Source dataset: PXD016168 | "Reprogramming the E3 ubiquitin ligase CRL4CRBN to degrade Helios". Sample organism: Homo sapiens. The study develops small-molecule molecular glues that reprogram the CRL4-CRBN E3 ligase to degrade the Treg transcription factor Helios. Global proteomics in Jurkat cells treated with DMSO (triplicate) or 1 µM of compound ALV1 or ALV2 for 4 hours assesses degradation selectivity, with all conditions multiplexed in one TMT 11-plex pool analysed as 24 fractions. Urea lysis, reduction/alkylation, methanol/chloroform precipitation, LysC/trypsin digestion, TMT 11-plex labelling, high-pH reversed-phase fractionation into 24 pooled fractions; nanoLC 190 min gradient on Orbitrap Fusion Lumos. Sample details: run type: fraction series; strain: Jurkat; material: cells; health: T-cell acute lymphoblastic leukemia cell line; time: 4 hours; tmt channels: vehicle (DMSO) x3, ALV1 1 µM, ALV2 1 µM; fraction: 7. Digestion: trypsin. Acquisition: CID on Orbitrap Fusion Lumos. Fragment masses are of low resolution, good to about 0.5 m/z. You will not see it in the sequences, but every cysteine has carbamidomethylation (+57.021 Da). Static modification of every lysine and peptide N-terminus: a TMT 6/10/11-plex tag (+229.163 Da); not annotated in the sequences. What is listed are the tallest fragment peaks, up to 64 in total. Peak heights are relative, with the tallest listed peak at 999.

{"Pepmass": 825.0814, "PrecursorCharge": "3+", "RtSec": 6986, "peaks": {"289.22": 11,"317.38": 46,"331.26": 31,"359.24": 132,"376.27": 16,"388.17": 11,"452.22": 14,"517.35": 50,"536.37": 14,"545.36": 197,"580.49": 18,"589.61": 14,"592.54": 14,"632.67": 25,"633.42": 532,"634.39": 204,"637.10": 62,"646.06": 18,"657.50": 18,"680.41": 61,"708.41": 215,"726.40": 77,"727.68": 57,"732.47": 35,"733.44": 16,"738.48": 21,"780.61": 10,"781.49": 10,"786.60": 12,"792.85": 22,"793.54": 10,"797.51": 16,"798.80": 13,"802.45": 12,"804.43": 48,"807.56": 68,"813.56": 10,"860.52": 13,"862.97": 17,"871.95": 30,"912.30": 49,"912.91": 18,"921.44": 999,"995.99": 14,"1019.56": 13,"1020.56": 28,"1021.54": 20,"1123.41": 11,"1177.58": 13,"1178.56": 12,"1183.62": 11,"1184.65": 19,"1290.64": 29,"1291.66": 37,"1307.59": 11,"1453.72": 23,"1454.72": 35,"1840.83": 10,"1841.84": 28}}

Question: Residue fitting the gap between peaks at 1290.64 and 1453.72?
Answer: Subtraction gives 163.08, which matches the residue mass of tyrosine (Y) (163.06).

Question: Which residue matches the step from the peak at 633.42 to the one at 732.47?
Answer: Difference 99.05, in line with valine (V) (residue mass 99.07).

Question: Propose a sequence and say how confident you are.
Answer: VTNICSDGTLYCQVPCK
Estimated probability: 99%
Runners-up: none

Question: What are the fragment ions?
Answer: 317.38 -> y3++, 359.24 -> y1-NH3, 633.42 -> y3, 634.39 -> y3 M+1, 732.47 -> y4, 733.44 -> y4 M+1, 807.56 -> b12++, 921.44 -> b14++, 1019.56 -> b7, 1020.56 -> y6, 1021.54 -> y6 M+1, 1177.58 -> b9, 1290.64 -> b10, 1453.72 -> b11, 1454.72 -> y10

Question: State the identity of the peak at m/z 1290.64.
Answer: The signal at m/z 1290.64 corresponds to b10, namely the first 10 residues (VTNICSDGTL), charge 1+.

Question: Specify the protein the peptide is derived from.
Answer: Tudor domain-containing protein 7 (TDRD7, Q8NHU6), residues 658 to 674.

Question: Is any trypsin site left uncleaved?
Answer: Missed sites: 0.

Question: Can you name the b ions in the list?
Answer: b7, b9, b10, b11, b12 and b14.